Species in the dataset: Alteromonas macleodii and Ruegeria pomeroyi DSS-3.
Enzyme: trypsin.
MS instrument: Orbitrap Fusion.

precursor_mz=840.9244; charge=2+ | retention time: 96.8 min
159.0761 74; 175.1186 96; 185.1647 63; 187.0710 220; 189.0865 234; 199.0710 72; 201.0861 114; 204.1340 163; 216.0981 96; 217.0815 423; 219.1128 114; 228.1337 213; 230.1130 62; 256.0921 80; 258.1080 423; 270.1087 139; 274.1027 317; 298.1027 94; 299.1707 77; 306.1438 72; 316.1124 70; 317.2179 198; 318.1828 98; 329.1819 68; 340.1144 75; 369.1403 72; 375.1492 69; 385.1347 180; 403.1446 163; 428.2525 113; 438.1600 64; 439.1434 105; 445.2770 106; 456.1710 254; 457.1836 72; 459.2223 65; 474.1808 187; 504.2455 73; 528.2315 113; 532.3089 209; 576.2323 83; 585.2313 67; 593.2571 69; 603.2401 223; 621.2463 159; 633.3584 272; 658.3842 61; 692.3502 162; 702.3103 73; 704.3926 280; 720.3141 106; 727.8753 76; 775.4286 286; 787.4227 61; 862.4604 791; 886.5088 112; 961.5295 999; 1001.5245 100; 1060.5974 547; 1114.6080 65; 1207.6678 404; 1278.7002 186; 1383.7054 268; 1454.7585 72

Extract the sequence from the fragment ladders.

Neutral mass 1679.834 Da (precursor m/z 840.9244, 2+).

y series from the C-terminal end, starting value H2O + H+ (19.018):
y2 204.1340: +185.1162 = possibly G + K
y3 317.2179: +113.0839 = L/I
y4 445.2770: +128.0591 = Q
y5 532.3089: +87.0319 = S
y6 633.3584: +101.0495 = T
y7 704.3926: +71.0342 = A
y8 775.4286: +71.0360 = A
y9 862.4604: +87.0318 = S
y10 961.5295: +99.0691 = V
y11 1060.5974: +99.0679 = V
y12 1207.6678: +147.0704 = F
y13 1278.7002: +71.0324 = A
Subtract the last y ion from the whole peptide (MH+): 402.14 = a gap, left open

The b series is read from the N-terminus and starts from a proton (1.007):
b2 217.0815: +216.0742 = possibly D + T, or E + S
b3 274.1027: +57.0212 = G
b4 403.1446: +129.0419 = E
b5 474.1808: +71.0362 = A
b6 621.2463: +147.0655 = F
b7 720.3141: +99.0678 = V

Putting the steps together: {216.0742}GEAFVVSAATSQL{185.1162}. This is not a full sequence. L stands for leucine or isoleucine, which have the same mass.

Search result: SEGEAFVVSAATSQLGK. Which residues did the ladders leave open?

216.0742 Da is SE, whose residues add up to 216.075.
185.1162 Da is GK, whose residues add up to 185.116.
Its calculated mass is 1679.837 Da, and the precursor gives 1679.834.

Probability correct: 99%
What each peak is: 204.13 = y_2, 317.22 = y_3, 445.28 = y_4, 532.31 = y_5, 633.36 = y_6, 704.39 = y_7, 775.43 = y_8, 862.46 = y_9, 961.53 = y_10, 1060.60 = y_11, 1207.67 = y_12, 1278.70 = y_13, 217.08 = b_2, 274.10 = b_3, 403.14 = b_4, 474.18 = b_5, 621.25 = b_6, 720.31 = b_7, 428.25 = y_4-NH3, 199.07 = b_2-H2O, 256.09 = b_3-H2O, 385.13 = b_4-H2O, 456.17 = b_5-H2O, 603.24 = b_6-H2O, 702.31 = b_7-H2O, 189.09 = a_2, 375.15 = a_4, 593.26 = a_6, 159.08 = internal SA, 187.07 = internal EG, 201.09 = internal EA, 216.10 = internal SQ, 219.11 = internal AF, 230.11 = internal SAA, 258.11 = internal GEA, 298.10 = internal EGE-H2O, 299.17 = internal QLG, 316.11 = internal EGE, 318.18 = internal AFV, 329.18 = internal SQL